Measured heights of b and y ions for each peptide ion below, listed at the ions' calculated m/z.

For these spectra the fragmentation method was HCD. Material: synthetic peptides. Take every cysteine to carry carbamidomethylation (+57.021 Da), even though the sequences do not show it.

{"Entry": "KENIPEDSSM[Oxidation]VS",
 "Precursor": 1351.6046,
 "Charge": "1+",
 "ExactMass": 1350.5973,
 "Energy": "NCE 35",
 "mz_array": [258.145, 352.154, 372.188, 439.186, 485.272, 526.218, 582.325, 641.245, 711.367, 826.394, 867.340, 913.426, 980.424, 1000.458, 1147.494, 1246.562],
 "intensity_array": [11, 4, 10, 3, 52, 3, 7, 2, 17, 41, 100, 11, 7, 9, 7, 10],
 "label": ["b2", "y3", "b3", "y4", "b4", "y5", "b5", "y6", "b6", "b7", "y8", "b8", "y9", "b9", "b10", "b11"]}

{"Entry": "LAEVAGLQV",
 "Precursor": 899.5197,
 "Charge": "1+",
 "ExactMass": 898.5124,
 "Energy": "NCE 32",
 "mz_array": [185.128, 246.145, 314.171, 359.229, 413.239, 416.250, 484.277, 487.287, 541.298, 586.356, 654.382, 782.441, 786.436],
 "intensity_array": [45, 45, 100, 9, 40, 4, 25, 15, 68, 6, 28, 9, 5],
 "label": ["b2", "y2", "b3", "y3", "b4", "y4", "b5", "y5", "b6", "y6", "b7", "b8", "y8"]}

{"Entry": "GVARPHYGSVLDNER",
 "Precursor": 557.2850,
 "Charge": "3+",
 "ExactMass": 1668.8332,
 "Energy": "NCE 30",
 "mz_array": [157.097, 175.119, 228.134, 309.677, 323.661, 384.235, 391.209, 418.204, 419.720, 463.236, 512.770, 533.231, 618.347, 626.825, 643.810, 646.315, 721.860, 745.384, 748.368, 757.379, 832.416, 889.437, 1052.501],
 "intensity_array": [12, 8, 4, 54, 4, 12, 29, 25, 42, 42, 8, 46, 100, 12, 12, 92, 8, 25, 8, 75, 33, 79, 21],
 "label": ["b2", "y1", "b3", "b6^2+", "y5^2+", "b4", "b7^2+", "y3", "b8^2+", "b9^2+", "b10^2+", "y4", "b6", "b12^2+", "y11^2+", "y5", "y12^2+", "y6", "b14^2+", "y13^2+", "y7", "y8", "y9"]}

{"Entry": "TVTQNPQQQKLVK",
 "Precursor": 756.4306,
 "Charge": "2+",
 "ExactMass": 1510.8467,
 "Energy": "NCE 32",
 "mz_array": [147.113, 201.123, 246.181, 302.171, 359.265, 484.798, 487.360, 541.819, 544.273, 615.419, 656.373, 705.907, 743.477, 871.536, 968.589, 1082.632, 1210.690, 1311.738],
 "intensity_array": [14, 45, 13, 10, 10, 15, 6, 13, 11, 6, 47, 4, 4, 5, 100, 37, 11, 14],
 "label": ["y1", "b2", "y2", "b3", "y3", "y8^2+", "y4", "y9^2+", "b5", "y5", "y11^2+", "y12^2+", "y6", "y7", "y8", "y9", "y10", "y11"]}

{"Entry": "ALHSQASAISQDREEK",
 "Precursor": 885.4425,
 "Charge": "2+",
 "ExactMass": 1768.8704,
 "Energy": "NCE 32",
 "mz_array": [322.187, 409.219, 537.278, 561.299, 608.315, 695.347, 724.852, 793.382, 812.390, 879.468, 891.417, 1004.501, 1075.538, 1162.570, 1233.607, 1361.666, 1448.698, 1585.756],
 "intensity_array": [83, 11, 28, 33, 28, 17, 11, 100, 22, 22, 50, 22, 22, 72, 78, 44, 94, 11],
 "label": ["b3", "b4", "b5", "y4", "b6", "b7", "y13^2+", "y14^2+", "b15^2+", "b9", "y7", "y8", "y9", "y10", "y11", "y12", "y13", "y14"]}